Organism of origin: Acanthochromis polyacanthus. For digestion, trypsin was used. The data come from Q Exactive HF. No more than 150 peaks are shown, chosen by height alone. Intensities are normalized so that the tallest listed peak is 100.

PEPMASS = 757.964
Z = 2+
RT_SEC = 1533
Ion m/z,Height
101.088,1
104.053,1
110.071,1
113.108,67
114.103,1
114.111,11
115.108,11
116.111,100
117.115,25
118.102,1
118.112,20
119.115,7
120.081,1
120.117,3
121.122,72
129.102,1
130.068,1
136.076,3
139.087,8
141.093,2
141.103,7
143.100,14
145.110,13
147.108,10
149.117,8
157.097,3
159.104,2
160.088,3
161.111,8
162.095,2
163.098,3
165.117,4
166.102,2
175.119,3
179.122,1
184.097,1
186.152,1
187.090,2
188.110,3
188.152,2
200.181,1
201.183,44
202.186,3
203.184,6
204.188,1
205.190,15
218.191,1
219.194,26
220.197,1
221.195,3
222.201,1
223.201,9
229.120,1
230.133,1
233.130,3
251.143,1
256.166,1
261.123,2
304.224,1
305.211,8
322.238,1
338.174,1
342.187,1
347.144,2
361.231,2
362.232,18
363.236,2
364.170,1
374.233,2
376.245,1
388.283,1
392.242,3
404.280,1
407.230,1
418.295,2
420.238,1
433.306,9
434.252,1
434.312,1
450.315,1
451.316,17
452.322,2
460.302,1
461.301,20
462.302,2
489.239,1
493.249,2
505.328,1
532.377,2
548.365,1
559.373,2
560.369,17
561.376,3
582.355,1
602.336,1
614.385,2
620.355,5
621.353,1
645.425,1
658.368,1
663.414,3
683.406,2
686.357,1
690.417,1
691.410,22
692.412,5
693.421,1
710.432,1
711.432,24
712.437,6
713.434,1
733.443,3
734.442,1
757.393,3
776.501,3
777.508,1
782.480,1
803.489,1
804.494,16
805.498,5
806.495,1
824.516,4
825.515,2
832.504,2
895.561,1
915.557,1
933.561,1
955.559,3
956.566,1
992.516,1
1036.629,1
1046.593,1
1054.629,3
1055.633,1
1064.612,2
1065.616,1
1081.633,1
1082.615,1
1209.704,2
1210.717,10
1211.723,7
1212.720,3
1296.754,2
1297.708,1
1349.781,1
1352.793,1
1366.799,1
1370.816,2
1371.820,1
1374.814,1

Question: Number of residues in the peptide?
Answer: The peptide has 8 residues.

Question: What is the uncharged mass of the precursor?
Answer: 1513.913 Da, found by subtracting 1.00728 from the m/z and multiplying the difference by 2.

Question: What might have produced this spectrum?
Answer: [+304.2054]-GVVMLPYK[+304.2054]
Conf.: confident, 99%

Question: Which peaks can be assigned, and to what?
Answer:
104.053 imm. M
113.108 tag reporter
114.103 tag reporter
114.111 tag reporter
115.108 tag reporter
116.111 tag reporter
117.115 tag reporter
118.102 tag reporter
118.112 tag reporter
119.115 tag reporter
120.117 tag reporter
121.122 tag reporter
136.076 imm. Y
305.211 tag ion
362.232 b1
363.236 b1 isotope
433.306 a2
434.312 a2 isotope
451.316 y1
452.322 y1 isotope
461.301 b2
462.302 b2 isotope
532.377 a3
560.369 b3
561.376 b3 isotope
614.385 y2
663.414 a4
691.410 b4
692.412 b4 isotope
693.421 y3-H2O
711.432 y3
712.437 y3 isotope
713.434 y3 2nd isotope
776.501 a5
777.508 a5 isotope
804.494 b5
805.498 b5 isotope
806.495 b5 2nd isotope
824.516 y4
825.515 y4 isotope
955.559 y5
956.566 y5 isotope
1046.593 b7-H2O
1054.629 y6
1055.633 y6 isotope
1064.612 b7
1065.616 b7 isotope
Another precursor seems to contribute: [+304.2054]-SIDLVTMK[+304.2054] (2+), giving b2 505.328, y2 582.355, b3 620.355, y3 683.406, b4 733.443, b5 832.504, y5 895.561